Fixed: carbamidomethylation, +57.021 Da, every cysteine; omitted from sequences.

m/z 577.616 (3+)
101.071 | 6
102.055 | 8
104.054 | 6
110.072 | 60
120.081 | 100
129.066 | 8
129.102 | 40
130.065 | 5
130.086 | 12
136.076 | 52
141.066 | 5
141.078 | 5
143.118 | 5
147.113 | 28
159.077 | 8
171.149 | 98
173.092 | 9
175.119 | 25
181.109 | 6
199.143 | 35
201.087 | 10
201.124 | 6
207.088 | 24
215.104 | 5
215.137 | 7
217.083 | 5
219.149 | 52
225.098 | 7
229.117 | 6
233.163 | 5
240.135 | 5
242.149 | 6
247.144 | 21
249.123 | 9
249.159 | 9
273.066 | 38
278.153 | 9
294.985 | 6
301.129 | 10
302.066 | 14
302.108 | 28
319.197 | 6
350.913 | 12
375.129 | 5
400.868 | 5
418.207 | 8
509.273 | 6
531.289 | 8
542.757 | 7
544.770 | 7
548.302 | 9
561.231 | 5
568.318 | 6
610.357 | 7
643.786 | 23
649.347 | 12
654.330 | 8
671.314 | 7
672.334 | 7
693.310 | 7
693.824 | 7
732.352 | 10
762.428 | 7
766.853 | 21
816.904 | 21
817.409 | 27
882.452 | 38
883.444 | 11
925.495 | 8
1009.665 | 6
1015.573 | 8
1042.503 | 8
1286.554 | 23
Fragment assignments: 147.113 y1 +K, 319.197 y3 +TA, 610.357 y5 +KY, 1286.554 y11, 643.786 y11^2, 693.310 y12^2 +V, 766.853 y13^2 +F, 199.143 b2 +VV, 129.102 y1-H2O, 130.086 y1-NH3, 201.124 y2-NH3, 171.149 a2, 102.055 Imm-E, 104.054 Imm-M, 120.081 Imm-F, 136.076 Imm-Y
Match: VVFVDEDDMAKYTAK
Confidence: high
Mods: none
Molecular formula: C77H119N17O26S
Monoisotopic mass: 1729.8233 Da
Intensity explained: 41%
Backbone bonds with an ion: 6 of 14

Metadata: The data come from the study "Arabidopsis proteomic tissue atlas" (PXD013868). The sample originates from Arabidopsis thaliana. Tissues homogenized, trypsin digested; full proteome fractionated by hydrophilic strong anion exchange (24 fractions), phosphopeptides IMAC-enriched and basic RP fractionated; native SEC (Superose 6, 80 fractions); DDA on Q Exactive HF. Conditions of this sample: strain: Columbia-0; genotype: wild type. The peptides result from digestion with trypsin. Precursors were fragmented using HCD; instrument: Q Exactive HF.